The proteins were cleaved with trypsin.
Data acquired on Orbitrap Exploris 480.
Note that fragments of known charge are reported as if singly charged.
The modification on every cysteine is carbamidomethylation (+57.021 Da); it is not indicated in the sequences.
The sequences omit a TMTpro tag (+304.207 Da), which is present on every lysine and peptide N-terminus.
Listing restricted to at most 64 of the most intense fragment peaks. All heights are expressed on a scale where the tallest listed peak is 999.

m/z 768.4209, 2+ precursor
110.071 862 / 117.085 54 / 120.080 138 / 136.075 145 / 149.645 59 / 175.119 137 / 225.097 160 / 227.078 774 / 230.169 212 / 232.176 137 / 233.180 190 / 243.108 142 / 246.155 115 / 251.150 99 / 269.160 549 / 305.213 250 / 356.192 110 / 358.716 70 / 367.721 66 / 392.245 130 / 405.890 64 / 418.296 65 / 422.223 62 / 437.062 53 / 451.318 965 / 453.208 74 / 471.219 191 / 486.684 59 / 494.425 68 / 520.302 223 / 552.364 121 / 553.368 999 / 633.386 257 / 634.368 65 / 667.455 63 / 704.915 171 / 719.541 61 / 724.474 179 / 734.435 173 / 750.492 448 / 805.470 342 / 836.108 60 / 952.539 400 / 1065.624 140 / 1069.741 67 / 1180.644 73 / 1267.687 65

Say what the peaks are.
[(269.16, "y2 +HL"), (356.19, "y3 +S"), (471.22, "y4 +D"), (392.25, "b1 +S"), (520.30, "b2 +Q"), (633.39, "b3 +L"), (734.44, "b4 +T"), (805.47, "b5 +A"), (952.54, "b6 +F"), (1065.62, "b7 +L"), (1180.64, "b8 +D"), (1267.69, "b9 +S"), (251.15, "y2-H2O"), (453.21, "y4-H2O"), (110.07, "Imm-H"), (120.08, "Imm-F"), (305.21, "cleaved tag")]

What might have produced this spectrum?
1. SQLTAFLDSHL: 99%

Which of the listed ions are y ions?
y2, y3 and y4.